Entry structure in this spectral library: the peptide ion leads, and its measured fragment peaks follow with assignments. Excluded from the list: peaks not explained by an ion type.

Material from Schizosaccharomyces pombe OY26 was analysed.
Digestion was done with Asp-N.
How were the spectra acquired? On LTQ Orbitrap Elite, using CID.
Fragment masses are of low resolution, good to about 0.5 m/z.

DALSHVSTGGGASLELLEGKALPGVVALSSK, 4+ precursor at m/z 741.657
998.0:100 = b21 2+
857.5:60 = y9
429.3:37 = y9 2+
858.5:26 = y9 iso1
1053.9:19 = b22 2+
703.4:15 = y7
844.5:12 = b27 3+
820.8:12 = b26 3+
962.2:11 = b20 2+
641.7:10 = b20 3+
604.4:9 = y6
614.0:7 = y13 2+
760.4:7 = y8
856.1:7 = y17 2+
956.4:6 = y19 2+
678.6:6 = y14 2+
505.3:5 = y5
Chance of being right: 0.99